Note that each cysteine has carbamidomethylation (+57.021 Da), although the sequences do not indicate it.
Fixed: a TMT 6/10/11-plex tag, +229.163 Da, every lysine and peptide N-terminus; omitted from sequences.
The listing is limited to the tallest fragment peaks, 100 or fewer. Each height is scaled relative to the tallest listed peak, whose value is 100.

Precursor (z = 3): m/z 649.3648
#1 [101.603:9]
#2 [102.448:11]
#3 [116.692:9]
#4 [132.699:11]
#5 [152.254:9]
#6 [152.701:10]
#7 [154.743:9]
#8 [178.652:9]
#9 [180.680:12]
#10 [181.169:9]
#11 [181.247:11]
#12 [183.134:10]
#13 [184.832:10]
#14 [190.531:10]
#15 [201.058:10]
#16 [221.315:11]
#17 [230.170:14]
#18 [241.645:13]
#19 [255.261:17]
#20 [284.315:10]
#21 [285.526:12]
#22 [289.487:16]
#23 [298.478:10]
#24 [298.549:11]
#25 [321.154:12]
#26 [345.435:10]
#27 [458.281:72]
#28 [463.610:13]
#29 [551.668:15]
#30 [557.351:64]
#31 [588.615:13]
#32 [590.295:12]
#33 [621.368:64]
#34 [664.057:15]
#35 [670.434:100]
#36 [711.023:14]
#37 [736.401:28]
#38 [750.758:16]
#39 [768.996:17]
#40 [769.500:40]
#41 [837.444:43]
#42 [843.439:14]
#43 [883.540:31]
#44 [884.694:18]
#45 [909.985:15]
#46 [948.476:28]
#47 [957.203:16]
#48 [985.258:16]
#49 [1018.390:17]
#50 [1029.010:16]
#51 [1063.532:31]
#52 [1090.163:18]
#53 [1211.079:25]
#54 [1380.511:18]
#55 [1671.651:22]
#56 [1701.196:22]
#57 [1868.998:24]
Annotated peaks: 621.368 is y5 | 736.401 is y6 | 837.444 is y7 | 1063.532 is y9 | 458.281 is b2 | 557.351 is b3 | 670.434 is b4 | 769.500 is b5 | 883.540 is b6 | 321.154 is y2-NH3 | 948.476 is y8-H2O | 230.170 is tag ion
Putative peptide: IDVIVNPETDGIIYR
Probability: 99%
Chemical formula: C85[13C]4H145N20[15N]O27 | Calculated mass: 1945.0723 Da | Share of listed intensity explained: 46% | Bond coverage: 8 of 14 | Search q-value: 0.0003 | Observed mass: 1945.073 Da | Stretches of unproven order: I1-D2, P7-E8, G11-R15

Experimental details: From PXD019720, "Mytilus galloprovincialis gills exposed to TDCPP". The sample derives from Mytilus galloprovincialis. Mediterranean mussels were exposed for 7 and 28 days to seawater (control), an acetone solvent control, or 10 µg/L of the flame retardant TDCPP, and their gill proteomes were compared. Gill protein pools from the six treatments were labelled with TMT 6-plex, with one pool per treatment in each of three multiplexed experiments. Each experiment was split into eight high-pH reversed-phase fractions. Experimental condition: run type: fraction series; material: gills; mixed conditions: control, solvent control (acetone) and TDCPP 10 µg/L at 7 and 28 days; extract: high pH reversed-phase peptide fraction; fraction: fraction 4. Protease: trypsin. Spectrometer: LTQ Orbitrap Elite.